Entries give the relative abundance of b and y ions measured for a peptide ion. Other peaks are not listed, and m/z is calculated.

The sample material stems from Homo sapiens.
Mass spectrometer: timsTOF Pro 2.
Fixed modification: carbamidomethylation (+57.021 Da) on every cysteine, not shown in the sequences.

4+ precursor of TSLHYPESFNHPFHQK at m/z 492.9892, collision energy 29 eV
397.209 62 y6++
439.230 301 b4
602.293 500 b5
635.802 828 y10++
656.352 999 y5
684.328 841 y11++
793.410 616 y6
834.389 62 y13++
1141.554 219 y9
1367.649 575 y11

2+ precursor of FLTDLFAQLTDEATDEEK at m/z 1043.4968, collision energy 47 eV
261.160 489 b2
362.207 141 b3
405.198 364 y3
477.234 700 b4
520.225 538 y4
590.318 999 b5
621.273 489 y5
692.310 445 y6
737.387 771 b6
808.424 391 b7
821.352 396 y7
936.379 445 y8
936.483 293 b8
1037.427 538 y9
1049.567 353 b9
1150.511 527 y10
1150.614 239 b10
1278.570 396 y11
1349.607 152 y12
1394.684 418 b12
1496.675 185 y13
1566.769 369 b14
1609.759 342 y14

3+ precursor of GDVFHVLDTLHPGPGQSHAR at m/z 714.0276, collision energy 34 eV
272.124 516 b3
453.731 653 y9++
522.260 940 y10++
556.251 346 b5
578.802 646 y11++
617.814 699 b11++
629.326 600 y12++
655.320 490 b6
655.327 163 y6
686.839 327 y13++
743.378 59 b14++
743.381 862 y14++
752.380 673 y7
792.916 561 y15++
809.401 542 y8
861.445 712 y16++
879.434 59 b17++
883.431 548 b8
906.454 999 y9
934.979 464 y17++
984.514 536 y18++
1043.513 555 y10
1097.563 366 b10
1234.621 189 b11

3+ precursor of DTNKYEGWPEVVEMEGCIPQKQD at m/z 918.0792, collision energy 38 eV
390.198 313 y3
459.220 181 b4
473.227 242 y8++
518.257 370 y4
537.748 612 y9++
610.765 420 b10++
615.310 999 y5
622.283 377 b5
660.299 249 b11++
709.833 213 b12++
728.394 270 y6
751.326 167 b6
774.354 309 b13++
808.347 288 b7
839.875 82 b14++
904.396 260 b15++
932.907 245 b16++
945.446 352 y8
994.427 590 b8
1012.922 377 b17++
1069.464 281 b18++
1074.488 320 y9
1091.479 263 b9
1147.509 43 y19++
1182.020 267 b20++
1205.529 299 y10
1246.067 199 b21++
1319.590 124 b11
1334.572 274 y11
1418.659 160 b12

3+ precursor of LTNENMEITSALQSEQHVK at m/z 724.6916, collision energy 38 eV
329.182 520 b3
383.240 563 y3
484.762 648 y8++
520.280 751 y9++
563.796 715 y10++
572.267 327 b5
614.320 702 y11++
640.341 726 y5
670.862 708 y12++
703.308 581 b6
727.373 442 y6
735.383 351 y13++
800.904 472 y14++
832.351 890 b7
855.432 999 y7
857.925 509 y15++
922.446 551 y16++
945.435 388 b8
968.516 593 y8
979.468 418 y17++
1013.481 424 b18++
1029.992 618 y18++
1039.553 678 y9
1126.585 151 y10
1133.514 242 b10
1204.551 309 b11
1227.633 472 y11
1340.717 394 y12

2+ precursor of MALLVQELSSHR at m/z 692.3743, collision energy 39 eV
203.085 225 b2
316.169 192 b3
429.253 206 b4
486.242 177 y4
599.326 232 y5
728.369 313 y6
785.423 203 b7
856.427 999 y7
955.496 520 y8
1068.580 217 y9
1072.571 313 b10
1181.664 206 y10

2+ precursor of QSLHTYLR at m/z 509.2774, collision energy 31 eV
288.203 456 y2
451.266 269 y3
466.241 235 b4
552.314 504 y4
689.373 999 y5
802.457 523 y6
843.436 456 b7
889.489 456 y7

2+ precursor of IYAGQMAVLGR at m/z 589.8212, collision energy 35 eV
277.155 762 b2
345.224 781 y3
405.213 407 b4
444.293 393 y4
515.330 847 y5
646.370 885 y6
774.429 312 y7
831.451 327 y8
902.488 999 y9
1065.551 185 y10

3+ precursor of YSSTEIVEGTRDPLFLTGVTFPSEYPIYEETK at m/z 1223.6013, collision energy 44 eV
377.203 356 y3
506.246 269 y4
568.225 397 b5
669.309 999 y5
678.322 695 y11++
681.309 479 b6
751.856 497 y12++
780.377 164 b7
802.380 648 y13++
848.415 637 b15++
879.446 555 y7
880.425 473 y15++
904.957 269 b16++
909.420 205 b8
955.481 427 b17++
983.991 491 b18++
1033.526 479 b19++
1042.509 117 y8
1084.050 456 b20++
1157.584 730 b21++
1166.093 275 y20++
1223.590 444 b11
1223.607 742 y21++
1258.584 321 y10
1314.147 205 b24++
1338.617 210 b12
1355.637 327 y11
1502.705 345 y12
1551.290 549 y27++
1603.753 240 y13
1695.822 672 b15

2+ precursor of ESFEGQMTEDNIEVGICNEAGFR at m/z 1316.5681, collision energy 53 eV
322.187 362 y2
379.209 416 y3
450.246 344 y4
493.193 375 b4
550.214 375 b5
579.289 271 y5
678.273 430 b6
693.331 41 y6
809.313 244 b7
853.362 624 y7
910.361 289 b8
966.446 502 y8
1023.468 321 y9
1039.404 999 b9
1122.536 226 y10
1154.431 267 b10
1251.579 289 y11
1364.663 181 y12
1381.558 113 b12
1510.600 54 b13
1593.733 339 y14
1609.669 158 b14

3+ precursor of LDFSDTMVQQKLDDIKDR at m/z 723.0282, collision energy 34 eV
229.118 832 b2
290.146 653 y2
376.187 296 b3
463.219 447 b4
578.246 363 b5
647.311 770 b11++
679.293 368 b6
761.366 229 b13++
761.379 754 y6
852.933 703 y14++
874.463 474 y7
875.422 391 b15++
939.469 569 b16++
969.983 999 y16++
1293.614 50 b11

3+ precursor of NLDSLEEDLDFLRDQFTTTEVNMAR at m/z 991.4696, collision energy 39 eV
343.161 652 b3
430.193 746 b4
491.239 391 y4
543.277 181 b5
585.285 753 y10++
590.308 391 y5
672.320 637 b6
719.350 999 y6
780.881 565 b13++
784.878 470 y13++
801.362 282 b7
820.398 391 y7
841.420 680 y14++
902.423 637 b15++
914.954 579 y15++
916.389 601 b8
921.446 543 y8
972.468 630 y16++
975.958 413 b16++
1022.494 311 y9
1026.481 746 b17++
1029.010 420 y17++
1029.474 442 b9
1077.005 652 b18++
1086.523 434 y18++
1127.529 384 b19++
1144.500 174 b10
1151.044 536 y19++
1169.562 362 y10
1215.566 521 y20++
1241.585 659 b21++
1272.108 746 y21++
1297.620 362 y11
1315.624 456 y22++
1364.126 680 b23++
1373.137 565 y23++
1399.645 362 b24++

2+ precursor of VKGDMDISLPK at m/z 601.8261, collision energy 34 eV
228.171 595 b2
244.166 984 y2
531.260 640 b5
557.366 488 y5
646.286 999 b6
672.393 579 y6
803.433 557 y7
846.403 496 b8
918.460 503 y8
959.487 366 b9
975.482 480 y9
1103.577 839 y10